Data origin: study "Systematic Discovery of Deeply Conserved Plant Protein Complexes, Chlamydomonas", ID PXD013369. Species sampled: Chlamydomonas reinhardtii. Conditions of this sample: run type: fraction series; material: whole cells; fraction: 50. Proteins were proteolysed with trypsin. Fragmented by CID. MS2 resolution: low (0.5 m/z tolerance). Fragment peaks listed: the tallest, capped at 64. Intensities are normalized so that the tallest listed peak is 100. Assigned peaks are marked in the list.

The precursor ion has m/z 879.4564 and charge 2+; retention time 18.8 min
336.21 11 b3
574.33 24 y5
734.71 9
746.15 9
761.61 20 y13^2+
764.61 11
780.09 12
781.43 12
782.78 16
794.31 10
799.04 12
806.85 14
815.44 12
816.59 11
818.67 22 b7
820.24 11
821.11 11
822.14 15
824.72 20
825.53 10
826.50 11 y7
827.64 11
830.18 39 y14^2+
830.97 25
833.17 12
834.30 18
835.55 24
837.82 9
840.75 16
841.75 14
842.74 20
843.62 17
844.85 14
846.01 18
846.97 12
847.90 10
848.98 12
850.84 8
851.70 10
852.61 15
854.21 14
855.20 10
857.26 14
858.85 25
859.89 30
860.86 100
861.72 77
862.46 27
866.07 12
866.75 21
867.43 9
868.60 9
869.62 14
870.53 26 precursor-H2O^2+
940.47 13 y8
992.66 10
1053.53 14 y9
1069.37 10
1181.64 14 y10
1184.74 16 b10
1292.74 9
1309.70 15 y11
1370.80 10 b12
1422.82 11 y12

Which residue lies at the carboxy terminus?
The residue is arginine (R).

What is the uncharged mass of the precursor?
1756.898 Da [(m/z − 1.00728) × 2].

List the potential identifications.
VHVIQQINHDGEVNR (0.99)

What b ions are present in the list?
b3, b7, b10 and b12.